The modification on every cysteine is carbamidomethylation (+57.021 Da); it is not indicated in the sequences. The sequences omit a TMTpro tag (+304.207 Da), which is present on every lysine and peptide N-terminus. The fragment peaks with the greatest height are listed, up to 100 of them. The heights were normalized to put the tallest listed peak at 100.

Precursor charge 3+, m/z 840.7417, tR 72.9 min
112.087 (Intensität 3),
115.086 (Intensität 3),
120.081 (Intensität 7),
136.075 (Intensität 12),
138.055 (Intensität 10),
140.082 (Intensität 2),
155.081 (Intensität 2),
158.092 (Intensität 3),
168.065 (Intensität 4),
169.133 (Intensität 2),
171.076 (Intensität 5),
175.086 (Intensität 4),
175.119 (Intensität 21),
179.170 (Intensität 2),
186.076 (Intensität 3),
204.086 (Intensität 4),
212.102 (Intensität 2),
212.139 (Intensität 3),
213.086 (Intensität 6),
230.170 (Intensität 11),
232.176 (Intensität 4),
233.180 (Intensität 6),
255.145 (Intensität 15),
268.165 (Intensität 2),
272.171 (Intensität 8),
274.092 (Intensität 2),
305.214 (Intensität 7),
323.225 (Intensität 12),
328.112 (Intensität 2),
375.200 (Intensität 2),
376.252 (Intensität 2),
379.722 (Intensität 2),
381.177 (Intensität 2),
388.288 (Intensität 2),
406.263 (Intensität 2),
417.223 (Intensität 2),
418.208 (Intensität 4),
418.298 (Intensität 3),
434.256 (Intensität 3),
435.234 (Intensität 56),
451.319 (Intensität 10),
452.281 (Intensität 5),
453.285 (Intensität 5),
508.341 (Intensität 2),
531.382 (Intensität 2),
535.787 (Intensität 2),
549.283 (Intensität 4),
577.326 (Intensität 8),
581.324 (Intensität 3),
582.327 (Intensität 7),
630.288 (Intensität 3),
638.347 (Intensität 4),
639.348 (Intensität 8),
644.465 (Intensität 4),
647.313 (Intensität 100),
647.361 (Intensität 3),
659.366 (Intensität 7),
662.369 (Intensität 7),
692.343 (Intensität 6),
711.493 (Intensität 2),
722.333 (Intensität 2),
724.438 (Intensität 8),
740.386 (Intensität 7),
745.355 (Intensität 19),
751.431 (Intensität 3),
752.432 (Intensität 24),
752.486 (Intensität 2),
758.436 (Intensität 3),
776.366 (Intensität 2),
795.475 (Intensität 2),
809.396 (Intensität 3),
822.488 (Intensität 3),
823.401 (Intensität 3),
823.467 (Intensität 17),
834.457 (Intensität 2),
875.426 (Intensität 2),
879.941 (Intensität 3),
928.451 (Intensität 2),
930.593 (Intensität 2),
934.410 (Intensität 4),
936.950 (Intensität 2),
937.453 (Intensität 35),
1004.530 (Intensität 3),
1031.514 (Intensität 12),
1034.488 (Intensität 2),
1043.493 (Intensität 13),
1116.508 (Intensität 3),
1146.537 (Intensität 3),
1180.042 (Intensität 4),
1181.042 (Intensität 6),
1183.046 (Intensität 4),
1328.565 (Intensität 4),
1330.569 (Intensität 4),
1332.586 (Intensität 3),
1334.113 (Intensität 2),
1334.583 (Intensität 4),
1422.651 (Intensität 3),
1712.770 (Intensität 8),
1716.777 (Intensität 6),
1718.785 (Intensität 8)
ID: GSQYW(ox)RFEDGVLDPDYPR [0.75]
Ions assigned: y1 at 175.119, y2 at 272.171, y3 at 435.234, y5 at 647.313, y7 at 875.426, y9 at 1031.514, y10 at 1146.537, y12 at 1422.651, b3 at 577.326, b4 at 740.386, b9^2 at 745.355, b11^2 at 823.401, b12^2 at 879.941, b13^2 at 937.453, b15^2 at 1043.493, y1-NH3 at 158.092, y2-NH3 at 255.145, y3-H2O at 417.223, y3-NH3 at 418.208, y5-NH3 at 630.288, b13-H2O^2 at 928.451, b15-H2O^2 at 1034.488, b16-NH3^2 at 1116.508, internal DP at 213.086, internal DPD at 328.112, immonium R-NH3 at 112.087, immonium F at 120.081, immonium Y at 136.075, cleaved tag at 305.214

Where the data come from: Sample species: Homo sapiens. The digestion used trypsin. Mass spectrometer: Orbitrap Exploris 480. Fragmentation method: HCD.